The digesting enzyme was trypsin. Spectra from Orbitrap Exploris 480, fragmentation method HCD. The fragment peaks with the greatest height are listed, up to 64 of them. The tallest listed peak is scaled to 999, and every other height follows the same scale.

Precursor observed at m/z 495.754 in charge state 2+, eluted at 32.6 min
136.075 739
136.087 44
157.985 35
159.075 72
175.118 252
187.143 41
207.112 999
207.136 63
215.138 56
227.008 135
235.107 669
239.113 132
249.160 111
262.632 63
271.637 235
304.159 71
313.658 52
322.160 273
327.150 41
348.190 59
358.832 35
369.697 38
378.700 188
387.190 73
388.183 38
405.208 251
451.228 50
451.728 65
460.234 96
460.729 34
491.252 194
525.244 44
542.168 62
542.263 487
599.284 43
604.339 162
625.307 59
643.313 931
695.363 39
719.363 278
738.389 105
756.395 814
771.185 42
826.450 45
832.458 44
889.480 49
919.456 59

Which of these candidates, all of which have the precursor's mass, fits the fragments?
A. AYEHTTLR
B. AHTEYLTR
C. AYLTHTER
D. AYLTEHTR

The answer is C. b and y ions matched in the spectrum: 6 for A, 3 for B, 13 for C and 11 for D.

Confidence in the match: very high, 99%
What each peak is: 136.075 (immonium Y), 175.118 (y1), 187.143 (internal LT-CO), 207.112 (a2), 215.138 (internal LT), 235.107 (b2), 239.113 (internal TH), 262.632 (y4-H2O²⁺), 271.637 (y4²⁺), 304.159 (y2), 322.160 (y5²⁺), 348.190 (b3), 369.697 (y6-H2O²⁺), 378.700 (y6²⁺), 388.183 (y3-NH3), 405.208 (y3), 451.228 (y7-H2O²⁺), 460.234 (y7²⁺), 525.244 (y4-NH3), 542.263 (y4), 625.307 (y5-H2O), 643.313 (y5), 738.389 (y6-H2O), 756.395 (y6), 919.456 (y7)